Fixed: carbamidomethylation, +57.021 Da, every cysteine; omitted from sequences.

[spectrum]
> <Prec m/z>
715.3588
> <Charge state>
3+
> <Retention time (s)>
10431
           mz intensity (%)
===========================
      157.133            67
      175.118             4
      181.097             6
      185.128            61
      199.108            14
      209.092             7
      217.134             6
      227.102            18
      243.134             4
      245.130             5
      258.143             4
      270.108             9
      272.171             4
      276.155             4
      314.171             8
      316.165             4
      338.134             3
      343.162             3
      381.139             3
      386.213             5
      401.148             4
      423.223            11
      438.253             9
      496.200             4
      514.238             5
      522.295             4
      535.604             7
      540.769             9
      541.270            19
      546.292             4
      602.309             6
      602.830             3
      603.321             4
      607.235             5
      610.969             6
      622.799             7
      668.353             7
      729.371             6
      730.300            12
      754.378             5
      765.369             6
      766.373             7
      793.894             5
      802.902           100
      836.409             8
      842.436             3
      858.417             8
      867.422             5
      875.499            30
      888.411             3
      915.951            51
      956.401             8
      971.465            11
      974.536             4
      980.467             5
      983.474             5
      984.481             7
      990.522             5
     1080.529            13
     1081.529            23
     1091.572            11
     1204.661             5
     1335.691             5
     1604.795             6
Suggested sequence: ALEPEPGDMLTDPQKVFEK - 99%
Calculated mass: 2143.0507 Da | Matched intensity: 71% | Precursor neutral mass: 2143.055 Da | Residues whose order the peaks leave open: A1-L2, G7-D8, P13-K15, E18-K19
Fragment matches: {"157.133": "a2", "185.128": "b2", "199.108": "internal-EP-CO", "209.092": "internal-EP-H2O", "227.102": "internal-EP", "243.134": "internal-LE", "245.130": "internal-ML", "258.143": "y2-H2O", "270.108": "internal-PGD", "276.155": "y2", "314.171": "b3", "401.148": "internal-PGDM", "423.223": "y3", "438.253": "y7++", "496.200": "internal-PEPGD", "522.295": "y4", "546.292": "y9++", "602.830": "y10++", "610.969": "y16+++", "668.353": "y11++", "754.378": "y13++", "793.894": "y14-H2O++", "802.902": "y14++", "858.417": "y15-H2O++", "867.422": "y15++", "875.499": "y7", "915.951": "y16++", "971.465": "y17-H2O++", "980.467": "y17++", "990.522": "y8", "1091.572": "y9", "1204.661": "y10", "1335.691": "y11", "1604.795": "y14"}

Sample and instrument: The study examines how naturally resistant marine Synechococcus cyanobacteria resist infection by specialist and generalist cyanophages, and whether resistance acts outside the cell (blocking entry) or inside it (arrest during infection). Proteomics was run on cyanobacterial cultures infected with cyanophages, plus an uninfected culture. Sample details: organism: Synechococcus; treatment: cyanophage infection. Protease: trypsin. Tandem mass spectra were obtained on Q Exactive by means of HCD fragmentation.